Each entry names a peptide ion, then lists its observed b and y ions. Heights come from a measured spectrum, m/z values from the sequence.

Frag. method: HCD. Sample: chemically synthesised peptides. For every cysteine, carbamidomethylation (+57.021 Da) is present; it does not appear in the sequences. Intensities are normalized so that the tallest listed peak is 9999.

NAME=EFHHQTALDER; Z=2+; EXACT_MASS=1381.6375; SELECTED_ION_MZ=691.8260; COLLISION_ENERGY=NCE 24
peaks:
• 175.119,1293 [y1]
• 304.162,9999 [y2]
• 414.177,4462 [b3]
• 485.241,3881 [y8^2+]
• 553.771,9584 [y9^2+]
• 627.305,1553 [y10^2+]
• 679.295,1595 [b5]
• 832.416,3618 [y7]
• 964.464,1341 [b8]
• 969.475,5385 [y8]
• 1079.490,5815 [b9]

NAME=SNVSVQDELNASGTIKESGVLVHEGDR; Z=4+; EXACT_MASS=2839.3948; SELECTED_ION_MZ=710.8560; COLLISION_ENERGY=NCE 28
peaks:
• 174.087,300 [y3^2+]
• 175.119,937 [y1]
• 202.082,9999 [b2]
• 301.151,4091 [b3]
• 307.138,915 [y5^2+]
• 356.672,378 [y6^2+]
• 388.183,1575 [b4]
• 476.210,450 [y4]
• 487.251,354 [b5]
• 599.297,345 [y11^2+]
• 613.269,1584 [y5]
• 615.310,500 [b6]
• 623.654,839 [y18^3+]
• 661.348,1943 [y19^3+]
• 663.344,834 [y12^2+]
• 704.362,1487 [y20^3+]
• 712.337,1217 [y6]
• 719.886,643 [y13^2+]
• 742.705,3872 [y21^3+]
• 785.391,7250 [y22^3+]
• 798.921,1058 [y15^2+]
• 818.414,2668 [y23^3+]
• 825.421,1058 [y7]
• 842.437,2298 [y16^2+]
• 847.424,5942 [y24^3+]
• 877.955,1861 [y17^2+]
• 880.447,1755 [y25^3+]
• 934.977,3134 [y18^2+]
• 991.519,1958 [y19^2+]
• 1056.040,956 [y20^2+]
• 1113.553,2411 [y21^2+]
• 1177.583,1044 [y22^2+]

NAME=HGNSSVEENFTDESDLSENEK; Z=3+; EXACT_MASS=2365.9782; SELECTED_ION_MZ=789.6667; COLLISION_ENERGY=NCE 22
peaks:
• 356.156,1094 [b7^2+]
• 390.198,1650 [y3]
• 477.699,1483 [b9^2+]
• 519.241,2077 [y4]
• 551.233,9999 [b10^2+]
• 582.263,4438 [b6]
• 601.757,5151 [b11^2+]
• 606.273,9184 [y5]
• 633.770,1673 [y11^2+]
• 711.306,5854 [b7]
• 719.357,4458 [y6]
• 723.792,1742 [b13^2+]
• 824.822,4118 [b15^2+]
• 834.384,5825 [y7]
• 840.348,6015 [b8]
• 881.364,2018 [b16^2+]
• 921.416,8515 [y8]
• 954.391,9735 [b9]
• 1101.460,7143 [b10]
• 1165.485,9301 [y10]
• 1266.533,8100 [y11]

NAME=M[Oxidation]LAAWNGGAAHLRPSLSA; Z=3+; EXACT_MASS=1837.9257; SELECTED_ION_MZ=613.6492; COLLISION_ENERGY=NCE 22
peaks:
• 177.087,115 [y2]
• 261.127,2469 [b2]
• 332.164,1627 [b3]
• 403.201,514 [b4]
• 440.754,109 [y8^2+]
• 474.256,236 [y5]
• 476.272,63 [y9^2+]
• 540.301,105 [y11^2+]
• 548.753,77 [b11^2+]
• 568.812,303 [y12^2+]
• 589.280,113 [b5]
• 605.295,42 [b12^2+]
• 625.834,1407 [y13^2+]
• 630.357,194 [y6]
• 683.346,106 [b13^2+]
• 703.323,42 [b6]
• 718.873,3132 [y14^2+]
• 743.441,238 [y7]
• 754.392,5727 [y15^2+]
• 789.910,9999 [y16^2+]
• 831.930,112 [b16^2+]
• 846.452,608 [y17^2+]
• 875.446,93 [b17^2+]
• 880.500,258 [y8]
• 951.537,113 [y9]
• 1022.574,36 [y10]
• 1079.596,34 [y11]
• 1136.617,83 [y12]